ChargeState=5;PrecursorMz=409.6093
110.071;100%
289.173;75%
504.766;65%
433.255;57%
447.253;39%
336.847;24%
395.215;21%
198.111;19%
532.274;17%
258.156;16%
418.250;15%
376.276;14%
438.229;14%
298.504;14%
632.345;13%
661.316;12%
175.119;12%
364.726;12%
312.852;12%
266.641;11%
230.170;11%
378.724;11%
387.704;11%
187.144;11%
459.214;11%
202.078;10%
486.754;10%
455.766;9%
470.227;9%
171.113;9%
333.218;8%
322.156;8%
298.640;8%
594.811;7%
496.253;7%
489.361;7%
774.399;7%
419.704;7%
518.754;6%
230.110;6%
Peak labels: 110.071: H immonium, 504.766: b6(2+), 447.253: b5(2+), 336.847: b6(3+), 395.215: y3-CH4SO, 198.111: y3-CH4SO(2+), 532.274: y4-CH4SO, 258.156: y2-CH4SO, 438.229: y7-CH4SO(2+), 298.504: b5(3+), 661.316: y5-CH4SO, 175.119: y1, 266.641: y4-CH4SO(2+), 230.170: cleaved tag, 378.724: b4(2+), 387.704: y6-CH4SO(2+), 459.214: y3, 486.754: y8-CH4SO(2+), 470.227: y7(2+), 322.156: y2, 298.640: y4(2+), 594.811: b8-H2O(2+), 496.253: b6-NH3(2+), 774.399: y6-CH4SO, 419.704: y6(2+), 518.754: y8(2+), 230.110: y3(2+)
Peptide: [+229.1629]-LRPC[+57.0215]HDPTLEHHM[+15.9949]R
P(correct): 99%
Formula: C83[13C]4H139N28[15N]O24S2
Calculated monoisotopic mass: 2043.0094 Da
Precursor error: +0.4 ppm
Matched intensity: 66%
Cleavages seen: 9 of 13
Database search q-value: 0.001
Order not fixed by the main ion series: L1-C4, L9-E10

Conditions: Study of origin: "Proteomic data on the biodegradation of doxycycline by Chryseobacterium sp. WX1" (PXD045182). Sample origin: Chryseobacterium sp. P567. Sample conditions: strain: WX1; material: cells; time: 24 h; medium: doxycycline degradation medium. Enzymatic digestion was performed using trypsin. Mass spectrometer Orbitrap Exploris 480, fragmentation HCD.